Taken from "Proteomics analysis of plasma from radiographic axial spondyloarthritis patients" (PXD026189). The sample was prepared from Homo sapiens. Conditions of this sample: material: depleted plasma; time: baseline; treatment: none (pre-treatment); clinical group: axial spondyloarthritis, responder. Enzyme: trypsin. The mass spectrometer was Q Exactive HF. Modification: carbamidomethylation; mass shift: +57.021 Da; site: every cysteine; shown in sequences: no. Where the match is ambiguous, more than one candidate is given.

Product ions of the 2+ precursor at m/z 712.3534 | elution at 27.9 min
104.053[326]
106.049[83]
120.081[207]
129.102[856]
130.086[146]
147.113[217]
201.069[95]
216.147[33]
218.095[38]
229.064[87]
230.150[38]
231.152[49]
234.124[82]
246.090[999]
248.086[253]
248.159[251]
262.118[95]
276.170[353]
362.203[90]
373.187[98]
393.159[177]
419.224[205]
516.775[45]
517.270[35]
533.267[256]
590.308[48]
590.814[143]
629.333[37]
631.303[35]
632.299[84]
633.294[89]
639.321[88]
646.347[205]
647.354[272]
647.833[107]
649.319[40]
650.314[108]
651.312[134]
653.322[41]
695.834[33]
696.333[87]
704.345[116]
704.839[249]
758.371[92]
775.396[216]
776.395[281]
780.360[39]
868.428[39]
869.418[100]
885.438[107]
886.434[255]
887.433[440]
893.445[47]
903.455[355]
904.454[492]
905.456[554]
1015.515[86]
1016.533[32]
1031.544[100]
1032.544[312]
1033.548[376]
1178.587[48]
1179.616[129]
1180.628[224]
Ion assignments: 147.113 -> y1+ +K, 248.159 -> y2+ +T, 362.203 -> y3+ +N, 419.224 -> y4+ +G, 533.267 -> y5+ +N, 646.347 -> y6+ +L, 775.396 -> y7+ +E, 903.455 -> y8+ +Q, 1031.544 -> y9+ +K, 246.090 -> b2+ +MN, 393.159 -> b3+ +F, 649.319 -> b5+ +KQ, 129.102 -> y1-H2O+, 130.086 -> y1-NH3+, 230.150 -> y2-H2O+, 758.371 -> y7-NH3+, 885.438 -> y8-H2O+, 886.434 -> y8-NH3+, 229.064 -> b2-NH3+, 631.303 -> b5-H2O+, 218.095 -> a2+, 104.053 -> immonium M, 120.081 -> immonium F
Match: MNFKQELNGNTK
Assignment confidence: very strong
Modified residues: none; Formula: C60H98N18O20S; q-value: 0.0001; Protein's organism: Homo sapiens; Precursor neutral mass: 1422.692 Da; Order taken from the database: M1-N2